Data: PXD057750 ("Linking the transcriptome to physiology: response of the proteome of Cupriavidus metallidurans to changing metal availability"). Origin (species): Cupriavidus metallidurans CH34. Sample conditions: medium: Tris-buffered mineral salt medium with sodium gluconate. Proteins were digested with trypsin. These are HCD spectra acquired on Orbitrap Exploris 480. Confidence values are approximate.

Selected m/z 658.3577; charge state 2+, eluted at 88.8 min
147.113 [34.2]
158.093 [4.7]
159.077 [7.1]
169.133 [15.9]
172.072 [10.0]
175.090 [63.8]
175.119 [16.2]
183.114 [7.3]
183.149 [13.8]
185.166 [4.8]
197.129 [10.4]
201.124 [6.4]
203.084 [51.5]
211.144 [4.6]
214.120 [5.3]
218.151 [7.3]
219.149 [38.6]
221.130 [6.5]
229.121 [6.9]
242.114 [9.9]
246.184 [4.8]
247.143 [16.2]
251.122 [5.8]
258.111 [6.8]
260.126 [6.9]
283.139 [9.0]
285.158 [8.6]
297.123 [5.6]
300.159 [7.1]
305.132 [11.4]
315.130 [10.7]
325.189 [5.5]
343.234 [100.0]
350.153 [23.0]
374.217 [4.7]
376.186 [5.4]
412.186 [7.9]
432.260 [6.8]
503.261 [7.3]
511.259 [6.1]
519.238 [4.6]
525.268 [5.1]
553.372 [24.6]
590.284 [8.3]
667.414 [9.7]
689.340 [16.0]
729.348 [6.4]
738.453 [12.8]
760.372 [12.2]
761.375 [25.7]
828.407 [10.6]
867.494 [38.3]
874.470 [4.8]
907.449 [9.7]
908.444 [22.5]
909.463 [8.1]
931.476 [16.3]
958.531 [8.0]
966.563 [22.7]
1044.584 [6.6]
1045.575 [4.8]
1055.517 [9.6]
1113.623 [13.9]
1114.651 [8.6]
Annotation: 147.113 y1 +K | 246.184 y2 +V | 343.234 y3 +P | 553.372 y5 +PI | 667.414 y6 +N | 738.453 y7 +A | 867.494 y8 +E | 966.563 y9 +V | 1113.623 y10 +F | 203.084 b2 +AM | 350.153 b3 +F | 175.090 a2 | 169.133 int PV-28 | 183.149 int PI-28 | 197.129 int PV | 201.124 int VE-28 | 211.144 int PI | 219.149 int FV-28 | 229.121 int VE | 247.143 int FV | 283.139 int ANP | 315.130 int EAN | 325.189 int NPI | 376.186 int FVE | 412.186 int EANP
Peptide call: AMFVEANPIPVK
ID confidence: 0.99
Modified residues: none
Chemical formula: C61H98N14O16S
Precursor error: +0.2 ppm
Share of listed intensity explained: 62%
Cleavages seen: 9 of 11
From protein: 4-hydroxy-tetrahydrodipicolinate synthase (dapA, Q1LPH2)
Taxon: Cupriavidus metallidurans
Apparently also in the isolation window: TGTFFAWEQAR, 2+, precursor 657.32. Ions: 159.077 b2 | 175.119 y1 | 260.126 b3 | 374.217 y3 | 503.261 y4 | 689.340 y5 | 760.372 y6 | 907.449 y7